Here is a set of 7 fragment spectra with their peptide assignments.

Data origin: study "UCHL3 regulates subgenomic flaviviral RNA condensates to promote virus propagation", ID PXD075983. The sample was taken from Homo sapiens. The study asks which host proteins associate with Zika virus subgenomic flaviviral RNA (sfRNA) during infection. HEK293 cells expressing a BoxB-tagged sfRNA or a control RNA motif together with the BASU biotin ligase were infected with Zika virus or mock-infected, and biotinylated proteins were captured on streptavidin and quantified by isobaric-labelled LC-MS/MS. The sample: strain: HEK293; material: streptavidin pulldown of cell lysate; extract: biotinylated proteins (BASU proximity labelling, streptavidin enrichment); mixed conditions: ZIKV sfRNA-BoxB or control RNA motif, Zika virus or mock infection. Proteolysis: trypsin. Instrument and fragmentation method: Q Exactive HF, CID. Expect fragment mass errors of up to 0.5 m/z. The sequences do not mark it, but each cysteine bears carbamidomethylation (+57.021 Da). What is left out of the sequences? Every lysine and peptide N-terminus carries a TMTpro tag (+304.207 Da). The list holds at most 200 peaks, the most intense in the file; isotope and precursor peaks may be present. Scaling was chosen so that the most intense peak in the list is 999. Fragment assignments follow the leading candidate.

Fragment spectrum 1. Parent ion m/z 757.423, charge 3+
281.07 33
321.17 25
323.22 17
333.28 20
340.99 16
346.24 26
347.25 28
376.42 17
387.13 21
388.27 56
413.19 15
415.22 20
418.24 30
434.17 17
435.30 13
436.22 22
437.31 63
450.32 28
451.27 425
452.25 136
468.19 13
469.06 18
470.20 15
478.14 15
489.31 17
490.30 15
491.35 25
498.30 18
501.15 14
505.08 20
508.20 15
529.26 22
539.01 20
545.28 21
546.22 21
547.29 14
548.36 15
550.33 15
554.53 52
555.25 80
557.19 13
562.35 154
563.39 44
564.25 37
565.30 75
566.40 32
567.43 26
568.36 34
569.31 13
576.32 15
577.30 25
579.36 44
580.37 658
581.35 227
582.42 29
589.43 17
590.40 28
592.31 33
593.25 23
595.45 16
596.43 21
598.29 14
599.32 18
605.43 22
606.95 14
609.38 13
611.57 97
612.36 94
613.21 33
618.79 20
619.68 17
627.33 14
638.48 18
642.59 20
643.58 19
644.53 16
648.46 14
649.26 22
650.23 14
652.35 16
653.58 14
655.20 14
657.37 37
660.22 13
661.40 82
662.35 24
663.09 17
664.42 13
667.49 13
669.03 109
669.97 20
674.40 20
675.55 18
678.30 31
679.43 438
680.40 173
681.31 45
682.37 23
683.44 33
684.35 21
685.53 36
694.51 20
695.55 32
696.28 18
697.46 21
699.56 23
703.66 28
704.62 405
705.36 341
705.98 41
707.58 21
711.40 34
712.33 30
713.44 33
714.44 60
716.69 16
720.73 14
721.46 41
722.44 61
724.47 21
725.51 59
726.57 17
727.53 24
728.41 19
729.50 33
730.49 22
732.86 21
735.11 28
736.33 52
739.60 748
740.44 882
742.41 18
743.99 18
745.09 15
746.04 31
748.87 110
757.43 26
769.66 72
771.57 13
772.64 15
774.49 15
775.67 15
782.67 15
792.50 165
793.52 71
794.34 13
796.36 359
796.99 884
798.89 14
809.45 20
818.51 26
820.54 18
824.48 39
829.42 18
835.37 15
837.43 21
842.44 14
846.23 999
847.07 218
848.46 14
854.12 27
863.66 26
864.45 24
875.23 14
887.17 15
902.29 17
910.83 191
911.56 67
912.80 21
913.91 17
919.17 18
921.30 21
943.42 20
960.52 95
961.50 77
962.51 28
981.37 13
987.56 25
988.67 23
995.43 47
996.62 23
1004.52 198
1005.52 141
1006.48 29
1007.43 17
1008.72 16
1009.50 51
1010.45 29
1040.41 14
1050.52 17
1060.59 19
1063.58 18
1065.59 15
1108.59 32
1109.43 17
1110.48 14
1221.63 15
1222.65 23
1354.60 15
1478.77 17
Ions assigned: 451.27 y1 +K, 580.37 y2 +E, 679.43 y3 +V, 792.50 y4 +I, 863.66 y5 +A, 995.43 b6, 1108.59 b7 +I, 555.25 b7++, 611.57 b8++ +L, 669.03 b9++ +D, 704.62 b10++ +A, 739.60 b11++ +A, 796.36 b12++ +I, 846.23 b13++ +V, 910.83 b14++ +E, 562.35 y2-H2O, 661.40 y3-H2O, 736.33 b4-H2O, 452.25 y1 isotope, 581.35 y2 isotope, 680.40 y3 isotope, 793.52 y4 isotope, 996.62 b6 isotope, 1109.43 b7 isotope
Ranked matches:
#1 SSCDLQILDAAIVEK 99%

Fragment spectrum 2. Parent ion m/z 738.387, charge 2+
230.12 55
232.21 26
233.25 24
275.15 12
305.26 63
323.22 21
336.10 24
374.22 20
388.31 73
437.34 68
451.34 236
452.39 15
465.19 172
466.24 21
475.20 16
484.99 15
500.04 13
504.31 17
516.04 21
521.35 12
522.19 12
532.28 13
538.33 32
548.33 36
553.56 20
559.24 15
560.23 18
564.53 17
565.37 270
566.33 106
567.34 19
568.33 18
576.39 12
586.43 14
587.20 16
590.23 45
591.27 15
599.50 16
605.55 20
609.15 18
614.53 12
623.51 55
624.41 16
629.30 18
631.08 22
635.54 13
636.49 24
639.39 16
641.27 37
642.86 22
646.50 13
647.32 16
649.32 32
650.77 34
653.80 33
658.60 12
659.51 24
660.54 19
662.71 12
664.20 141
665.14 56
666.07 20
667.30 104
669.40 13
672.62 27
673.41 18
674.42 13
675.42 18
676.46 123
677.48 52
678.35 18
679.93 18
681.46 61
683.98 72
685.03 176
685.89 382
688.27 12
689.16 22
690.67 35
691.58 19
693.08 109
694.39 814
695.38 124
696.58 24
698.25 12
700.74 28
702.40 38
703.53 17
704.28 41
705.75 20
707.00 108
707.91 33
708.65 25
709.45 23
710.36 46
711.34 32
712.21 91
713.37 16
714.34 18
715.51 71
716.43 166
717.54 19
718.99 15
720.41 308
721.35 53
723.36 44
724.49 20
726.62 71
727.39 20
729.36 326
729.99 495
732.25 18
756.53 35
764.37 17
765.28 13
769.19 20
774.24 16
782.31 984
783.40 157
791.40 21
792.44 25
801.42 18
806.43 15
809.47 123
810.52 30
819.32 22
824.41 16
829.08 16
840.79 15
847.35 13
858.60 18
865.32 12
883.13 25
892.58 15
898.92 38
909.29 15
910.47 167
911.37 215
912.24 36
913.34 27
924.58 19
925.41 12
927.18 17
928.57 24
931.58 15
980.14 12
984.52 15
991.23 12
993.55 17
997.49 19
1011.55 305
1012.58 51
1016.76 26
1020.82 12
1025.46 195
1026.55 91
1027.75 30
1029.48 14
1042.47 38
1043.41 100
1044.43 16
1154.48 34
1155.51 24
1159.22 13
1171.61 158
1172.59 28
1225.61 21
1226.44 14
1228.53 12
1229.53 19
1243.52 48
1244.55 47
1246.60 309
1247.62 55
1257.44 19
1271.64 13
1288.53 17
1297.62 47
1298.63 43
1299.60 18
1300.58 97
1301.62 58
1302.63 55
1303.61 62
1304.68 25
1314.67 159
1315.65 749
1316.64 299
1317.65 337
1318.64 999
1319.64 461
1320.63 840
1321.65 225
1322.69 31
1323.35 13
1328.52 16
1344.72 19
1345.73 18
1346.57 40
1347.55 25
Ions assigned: 451.34 y1 +K, 565.37 y2 +N, 694.39 y3 +E, 809.47 y4 +D, 910.47 y5 +T, 1011.55 y6 +T, 465.19 b1 +C, 566.33 b2 +T, 667.30 b3 +T, 782.31 b4 +D, 911.37 b5 +E, 1025.46 b6 +N, 676.46 y3-H2O, 791.40 y4-H2O, 792.44 y4-NH3, 649.32 b3-H2O, 437.34 a1, 538.33 a2, 729.36 parent-H2O++, 452.39 y1 isotope, 466.24 b1 isotope, 567.34 b2 isotope, 677.48 y3-H2O isotope, 695.38 y3 isotope, 783.40 b4 isotope, 810.52 y4 isotope, 912.24 b5 isotope, 1012.58 y6 isotope, 1026.55 b6 isotope
Ranked matches:
#1 CTTDENK 99%

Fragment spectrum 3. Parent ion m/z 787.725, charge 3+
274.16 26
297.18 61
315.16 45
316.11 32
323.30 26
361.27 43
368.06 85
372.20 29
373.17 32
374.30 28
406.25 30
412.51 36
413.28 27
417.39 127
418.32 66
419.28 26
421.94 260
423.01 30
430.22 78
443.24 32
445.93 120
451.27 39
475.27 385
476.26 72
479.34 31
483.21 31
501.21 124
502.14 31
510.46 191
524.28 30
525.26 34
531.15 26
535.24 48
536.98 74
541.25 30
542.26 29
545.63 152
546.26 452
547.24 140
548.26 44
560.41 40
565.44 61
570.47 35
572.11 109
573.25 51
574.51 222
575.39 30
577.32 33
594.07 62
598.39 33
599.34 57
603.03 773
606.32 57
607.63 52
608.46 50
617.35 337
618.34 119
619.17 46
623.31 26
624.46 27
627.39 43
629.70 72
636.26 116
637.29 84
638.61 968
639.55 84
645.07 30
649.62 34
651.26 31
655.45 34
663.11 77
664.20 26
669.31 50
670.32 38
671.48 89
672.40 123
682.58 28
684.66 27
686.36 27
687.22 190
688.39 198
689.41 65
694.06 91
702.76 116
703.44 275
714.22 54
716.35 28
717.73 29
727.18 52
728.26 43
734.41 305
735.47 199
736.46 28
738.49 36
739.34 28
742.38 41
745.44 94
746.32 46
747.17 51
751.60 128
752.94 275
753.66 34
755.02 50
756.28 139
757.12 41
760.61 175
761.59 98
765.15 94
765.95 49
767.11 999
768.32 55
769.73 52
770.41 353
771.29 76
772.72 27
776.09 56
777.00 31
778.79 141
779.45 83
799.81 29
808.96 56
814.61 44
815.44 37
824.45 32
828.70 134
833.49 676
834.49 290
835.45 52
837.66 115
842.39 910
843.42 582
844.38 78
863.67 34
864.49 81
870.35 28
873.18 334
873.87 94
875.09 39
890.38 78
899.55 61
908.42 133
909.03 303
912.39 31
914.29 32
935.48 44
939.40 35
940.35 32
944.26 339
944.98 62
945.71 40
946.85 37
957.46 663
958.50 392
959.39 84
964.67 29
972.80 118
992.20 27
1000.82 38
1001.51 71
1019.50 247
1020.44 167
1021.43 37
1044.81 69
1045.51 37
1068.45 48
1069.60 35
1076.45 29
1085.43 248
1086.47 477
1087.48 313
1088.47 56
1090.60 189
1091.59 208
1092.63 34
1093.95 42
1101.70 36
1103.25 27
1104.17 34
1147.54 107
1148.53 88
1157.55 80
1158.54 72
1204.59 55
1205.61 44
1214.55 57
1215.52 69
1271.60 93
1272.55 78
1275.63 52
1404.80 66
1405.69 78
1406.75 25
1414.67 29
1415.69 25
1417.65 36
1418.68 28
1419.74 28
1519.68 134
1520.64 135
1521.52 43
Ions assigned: 274.16 y2 +VR, 361.27 y3 +S, 475.27 y5 +GG, 546.26 y6 +A, 617.35 y7 +A, 688.39 y8 +A, 745.44 y9 +G, 842.39 y10 +P, 421.94 y10++, 957.46 y11 +D, 1086.47 y12 +E, 1157.55 y13 +A, 1214.55 y14 +G, 1271.60 y15 +G, 636.26 y15++, 765.15 y18++ +GEA, 406.25 b1 +T, 606.32 b3 +EA, 734.41 b5 +GA, 833.49 b6 +V, 417.39 b6++, 890.38 b7 +G, 445.93 b7++, 1019.50 b8 +E, 1090.60 b9 +A, 1147.54 b10 +G, 1204.59 b11 +G, 603.03 b11++, 1275.63 b12 +A, 638.61 b12++, 702.76 b13++ +E, 1519.68 b14 +D, 760.61 b14++, 837.66 b16++ +PG, 873.18 b17++ +A, 908.42 b18++ +A, 944.26 b19++ +A, 972.80 b20++ +G, 824.45 y10-H2O, 694.06 b13-H2O++, 476.26 y5 isotope, 547.24 y6 isotope, 618.34 y7 isotope, 689.41 y8 isotope, 746.32 y9 isotope, 834.49 b6 isotope, 843.42 y10 isotope, 958.50 y11 isotope, 1020.44 b8 isotope, 1087.48 y12 isotope, 1148.53 b10 isotope, 1158.54 y13 isotope, 1205.61 b11 isotope, 1272.55 y15 isotope, 1520.64 b14 isotope
Ranked matches:
#1 TEAGAVGEAGGAEDPGAAAGGSVR 99%

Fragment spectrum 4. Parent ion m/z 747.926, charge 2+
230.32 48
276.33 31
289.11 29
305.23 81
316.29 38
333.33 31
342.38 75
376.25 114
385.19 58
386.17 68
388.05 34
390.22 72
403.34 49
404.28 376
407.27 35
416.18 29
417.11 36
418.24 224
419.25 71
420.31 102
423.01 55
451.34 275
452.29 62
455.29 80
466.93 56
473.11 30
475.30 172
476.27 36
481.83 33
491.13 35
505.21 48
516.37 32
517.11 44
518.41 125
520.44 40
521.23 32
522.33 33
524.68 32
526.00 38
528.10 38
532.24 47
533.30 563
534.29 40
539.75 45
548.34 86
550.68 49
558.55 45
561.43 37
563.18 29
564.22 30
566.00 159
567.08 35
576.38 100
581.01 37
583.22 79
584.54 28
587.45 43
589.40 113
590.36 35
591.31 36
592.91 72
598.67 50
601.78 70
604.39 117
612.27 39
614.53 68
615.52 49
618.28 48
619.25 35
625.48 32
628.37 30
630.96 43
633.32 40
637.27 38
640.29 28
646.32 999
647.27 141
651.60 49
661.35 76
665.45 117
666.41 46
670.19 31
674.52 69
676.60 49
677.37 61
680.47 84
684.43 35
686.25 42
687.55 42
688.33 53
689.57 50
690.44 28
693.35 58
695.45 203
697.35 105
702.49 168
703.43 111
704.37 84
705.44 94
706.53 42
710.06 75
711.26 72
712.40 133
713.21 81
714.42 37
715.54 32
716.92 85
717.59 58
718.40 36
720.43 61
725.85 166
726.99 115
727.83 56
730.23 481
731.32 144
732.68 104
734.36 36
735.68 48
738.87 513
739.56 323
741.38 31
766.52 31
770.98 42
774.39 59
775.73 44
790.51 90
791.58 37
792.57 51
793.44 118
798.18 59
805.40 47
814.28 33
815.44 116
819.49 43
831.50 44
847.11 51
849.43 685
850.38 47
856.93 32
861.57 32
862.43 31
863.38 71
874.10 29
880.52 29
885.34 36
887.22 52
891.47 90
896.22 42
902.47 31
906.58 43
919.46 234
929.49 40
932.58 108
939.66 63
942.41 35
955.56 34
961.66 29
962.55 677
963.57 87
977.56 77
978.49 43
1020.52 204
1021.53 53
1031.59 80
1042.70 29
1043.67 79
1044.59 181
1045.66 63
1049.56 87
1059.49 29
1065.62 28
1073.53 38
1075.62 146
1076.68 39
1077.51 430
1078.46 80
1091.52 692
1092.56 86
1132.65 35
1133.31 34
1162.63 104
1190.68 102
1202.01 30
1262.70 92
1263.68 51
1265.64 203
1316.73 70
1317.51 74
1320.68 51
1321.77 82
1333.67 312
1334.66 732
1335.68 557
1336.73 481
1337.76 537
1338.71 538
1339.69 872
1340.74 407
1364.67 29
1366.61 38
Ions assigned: 420.31 y4, 533.30 y5 +L, 646.32 y6 +L, 919.46 y9 +GTD, 1020.52 y10 +T, 1091.52 y11 +A, 404.28 b1 +V, 475.30 b2 +A, 576.38 b3 +T, 633.32 b4 +G, 734.36 b5 +T, 849.43 b6 +D, 962.55 b7 +L, 1075.62 b8 +L, 1162.63 b9 +S, 1320.68 b11 +GT, 628.37 y6-H2O, 902.47 y9-NH3, 1073.53 y11-H2O, 376.25 a1, 548.34 a3, 738.87 parent-H2O++, 476.27 b2 isotope, 534.29 y5 isotope, 647.27 y6 isotope, 850.38 b6 isotope, 963.57 b7 isotope, 1021.53 y10 isotope, 1076.68 b8 isotope, 1092.56 y11 isotope
Ranked matches:
#1 VATGTDLLSGTR 99%

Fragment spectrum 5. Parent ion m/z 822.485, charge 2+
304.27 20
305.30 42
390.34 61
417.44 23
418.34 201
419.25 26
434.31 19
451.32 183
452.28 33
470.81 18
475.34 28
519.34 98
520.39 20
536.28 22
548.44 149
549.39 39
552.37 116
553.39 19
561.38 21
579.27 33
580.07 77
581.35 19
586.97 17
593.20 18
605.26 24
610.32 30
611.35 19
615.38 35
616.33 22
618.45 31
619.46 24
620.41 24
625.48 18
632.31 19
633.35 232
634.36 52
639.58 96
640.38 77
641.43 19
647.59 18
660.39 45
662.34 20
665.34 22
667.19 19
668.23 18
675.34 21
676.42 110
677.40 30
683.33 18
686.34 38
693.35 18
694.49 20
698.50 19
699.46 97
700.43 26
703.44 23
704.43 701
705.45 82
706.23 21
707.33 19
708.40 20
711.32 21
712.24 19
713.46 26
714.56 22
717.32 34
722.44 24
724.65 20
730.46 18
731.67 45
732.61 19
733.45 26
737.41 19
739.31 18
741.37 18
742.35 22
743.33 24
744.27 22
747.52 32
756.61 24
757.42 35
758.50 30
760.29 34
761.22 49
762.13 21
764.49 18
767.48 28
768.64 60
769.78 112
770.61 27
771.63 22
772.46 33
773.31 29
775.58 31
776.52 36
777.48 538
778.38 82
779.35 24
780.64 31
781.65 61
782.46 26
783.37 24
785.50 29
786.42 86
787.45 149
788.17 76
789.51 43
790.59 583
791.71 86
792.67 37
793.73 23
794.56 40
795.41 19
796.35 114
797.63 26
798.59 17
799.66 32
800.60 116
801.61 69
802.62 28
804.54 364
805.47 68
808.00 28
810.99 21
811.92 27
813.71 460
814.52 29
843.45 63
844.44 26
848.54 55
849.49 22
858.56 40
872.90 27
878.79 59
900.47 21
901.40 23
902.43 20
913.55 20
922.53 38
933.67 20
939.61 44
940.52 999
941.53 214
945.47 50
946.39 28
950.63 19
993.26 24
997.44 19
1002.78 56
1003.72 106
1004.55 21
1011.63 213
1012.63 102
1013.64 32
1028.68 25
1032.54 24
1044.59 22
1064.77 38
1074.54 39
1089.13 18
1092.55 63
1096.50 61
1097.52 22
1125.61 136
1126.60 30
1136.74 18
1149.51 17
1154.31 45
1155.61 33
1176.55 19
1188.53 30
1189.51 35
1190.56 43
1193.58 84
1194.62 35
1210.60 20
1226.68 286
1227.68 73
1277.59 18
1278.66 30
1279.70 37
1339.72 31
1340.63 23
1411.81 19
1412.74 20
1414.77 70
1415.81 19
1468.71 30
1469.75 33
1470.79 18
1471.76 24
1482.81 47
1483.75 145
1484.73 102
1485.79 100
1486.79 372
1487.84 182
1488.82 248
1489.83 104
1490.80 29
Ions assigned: 451.32 y1 +K, 552.37 y2 +T, 699.46 y3 +F, 786.42 y4 +S, 843.45 y5 +G, 940.52 y6 +P, 1011.63 y7 +A, 1125.61 y8 +N, 1226.68 y9 +T, 418.34 b1 +L, 519.34 b2 +T, 633.35 b3 +N, 704.43 b4 +A, 858.56 b6 +PG, 945.47 b7 +S, 1092.55 b8 +F, 1193.58 b9 +T, 922.53 y6-H2O, 615.38 b3-H2O, 686.34 b4-H2O, 390.34 a1, 676.42 a4, 813.71 parent-H2O++, 419.25 b1 isotope, 452.28 y1 isotope, 520.39 b2 isotope, 553.39 y2 isotope, 634.36 b3 isotope, 700.43 y3 isotope, 705.45 b4 isotope, 844.44 y5 isotope, 941.53 y6 isotope, 946.39 b7 isotope, 1012.63 y7 isotope, 1126.60 y8 isotope, 1194.62 b9 isotope, 1227.68 y9 isotope
Ranked matches:
#1 LTNAPGSFTK 99%

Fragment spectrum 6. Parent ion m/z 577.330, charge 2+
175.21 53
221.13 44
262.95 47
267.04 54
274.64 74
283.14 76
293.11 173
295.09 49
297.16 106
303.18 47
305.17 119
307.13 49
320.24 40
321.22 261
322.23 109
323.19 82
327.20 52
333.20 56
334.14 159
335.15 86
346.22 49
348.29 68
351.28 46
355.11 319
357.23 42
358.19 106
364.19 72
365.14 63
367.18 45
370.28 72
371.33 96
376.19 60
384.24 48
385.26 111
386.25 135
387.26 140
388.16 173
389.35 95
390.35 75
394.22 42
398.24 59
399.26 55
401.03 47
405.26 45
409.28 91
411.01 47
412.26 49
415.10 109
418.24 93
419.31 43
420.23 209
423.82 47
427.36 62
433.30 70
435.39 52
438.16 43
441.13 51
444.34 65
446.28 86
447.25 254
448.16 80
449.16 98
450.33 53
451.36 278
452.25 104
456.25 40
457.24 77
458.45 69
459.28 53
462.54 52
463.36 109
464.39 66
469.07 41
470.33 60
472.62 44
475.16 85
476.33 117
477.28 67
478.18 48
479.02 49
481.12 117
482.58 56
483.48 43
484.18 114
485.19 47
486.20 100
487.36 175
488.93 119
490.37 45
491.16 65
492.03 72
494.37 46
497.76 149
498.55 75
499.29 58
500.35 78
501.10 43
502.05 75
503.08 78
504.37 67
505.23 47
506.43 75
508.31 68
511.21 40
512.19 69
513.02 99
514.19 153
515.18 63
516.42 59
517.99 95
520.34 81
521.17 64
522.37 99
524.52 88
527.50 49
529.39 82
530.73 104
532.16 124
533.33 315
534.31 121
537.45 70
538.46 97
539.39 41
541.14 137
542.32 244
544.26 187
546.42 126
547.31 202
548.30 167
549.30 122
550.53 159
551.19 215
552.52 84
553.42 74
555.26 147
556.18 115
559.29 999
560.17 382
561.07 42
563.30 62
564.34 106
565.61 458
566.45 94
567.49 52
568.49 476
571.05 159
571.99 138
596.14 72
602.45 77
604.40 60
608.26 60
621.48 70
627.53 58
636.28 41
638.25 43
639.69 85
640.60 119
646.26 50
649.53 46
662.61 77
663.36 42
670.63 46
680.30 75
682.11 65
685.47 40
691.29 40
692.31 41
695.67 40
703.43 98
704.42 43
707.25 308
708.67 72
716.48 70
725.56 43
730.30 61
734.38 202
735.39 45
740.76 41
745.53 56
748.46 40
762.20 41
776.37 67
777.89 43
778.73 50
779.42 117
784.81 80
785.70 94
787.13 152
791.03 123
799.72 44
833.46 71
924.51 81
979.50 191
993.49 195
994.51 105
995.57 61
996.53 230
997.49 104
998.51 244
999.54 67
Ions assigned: 734.38 y6, 420.23 b1 +D, 533.33 b2 +L, 680.30 b3 +F, 779.42 b4 +V, 979.50 b6 +AE, 568.49 parent-H2O++, 534.31 b2 isotope, 735.39 y6 isotope
Ranked matches:
#1 DLFVAER 90%

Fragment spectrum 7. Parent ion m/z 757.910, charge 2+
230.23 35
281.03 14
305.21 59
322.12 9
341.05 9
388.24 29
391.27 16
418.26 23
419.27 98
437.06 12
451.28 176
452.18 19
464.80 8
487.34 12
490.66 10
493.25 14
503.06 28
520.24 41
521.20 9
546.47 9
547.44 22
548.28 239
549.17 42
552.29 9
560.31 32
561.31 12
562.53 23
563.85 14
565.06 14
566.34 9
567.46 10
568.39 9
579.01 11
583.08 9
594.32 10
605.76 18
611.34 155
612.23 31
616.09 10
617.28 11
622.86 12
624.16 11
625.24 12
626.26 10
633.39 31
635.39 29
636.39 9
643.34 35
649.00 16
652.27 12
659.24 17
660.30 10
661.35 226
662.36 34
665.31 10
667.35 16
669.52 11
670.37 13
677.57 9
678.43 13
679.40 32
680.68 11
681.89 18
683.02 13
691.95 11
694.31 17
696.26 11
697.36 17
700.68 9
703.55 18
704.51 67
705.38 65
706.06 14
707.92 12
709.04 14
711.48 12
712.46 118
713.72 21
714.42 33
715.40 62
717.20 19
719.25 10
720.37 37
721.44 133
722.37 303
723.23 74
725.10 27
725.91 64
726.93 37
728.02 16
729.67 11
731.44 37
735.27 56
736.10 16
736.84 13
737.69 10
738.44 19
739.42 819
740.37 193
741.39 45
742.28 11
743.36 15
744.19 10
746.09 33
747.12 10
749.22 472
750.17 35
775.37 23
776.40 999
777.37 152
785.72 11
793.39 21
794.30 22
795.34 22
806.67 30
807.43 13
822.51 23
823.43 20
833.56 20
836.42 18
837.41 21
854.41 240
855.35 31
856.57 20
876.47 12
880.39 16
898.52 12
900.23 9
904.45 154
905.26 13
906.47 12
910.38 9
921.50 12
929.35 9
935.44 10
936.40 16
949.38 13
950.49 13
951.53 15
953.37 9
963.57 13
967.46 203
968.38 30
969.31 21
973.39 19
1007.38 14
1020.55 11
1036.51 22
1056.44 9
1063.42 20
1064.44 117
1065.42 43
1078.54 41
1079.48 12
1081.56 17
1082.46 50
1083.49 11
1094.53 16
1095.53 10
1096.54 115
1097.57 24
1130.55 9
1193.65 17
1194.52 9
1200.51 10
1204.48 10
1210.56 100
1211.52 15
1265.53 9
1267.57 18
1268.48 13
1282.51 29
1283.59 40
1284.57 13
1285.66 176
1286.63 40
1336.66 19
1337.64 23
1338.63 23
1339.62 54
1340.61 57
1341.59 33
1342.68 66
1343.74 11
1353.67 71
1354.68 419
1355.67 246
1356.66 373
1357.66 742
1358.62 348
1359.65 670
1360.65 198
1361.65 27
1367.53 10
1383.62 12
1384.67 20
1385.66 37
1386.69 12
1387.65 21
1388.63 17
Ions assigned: 451.28 y1 +K, 611.34 y2 +C, 739.42 y3 +Q, 854.41 y4 +D, 967.46 y5 +L, 1096.54 y6 +E, 419.27 b1 +N, 548.28 b2 +E, 661.35 b3 +L, 776.40 b4 +D, 904.45 b5 +Q, 1064.44 b6 +C, 721.44 y3-H2O, 722.37 y3-NH3, 837.41 y4-NH3, 1078.54 y6-H2O, 643.34 b3-H2O, 520.24 a2, 633.39 a3, 1036.51 a6, 749.22 parent-H2O++, 452.18 y1 isotope, 549.17 b2 isotope, 612.23 y2 isotope, 662.36 b3 isotope, 723.23 y3-NH3 isotope, 740.37 y3 isotope, 777.37 b4 isotope, 855.35 y4 isotope, 905.26 b5 isotope, 968.38 y5 isotope, 1065.42 b6 isotope, 1079.48 y6-H2O isotope, 1097.57 y6 isotope
Ranked matches:
#1 NELDQCK 99%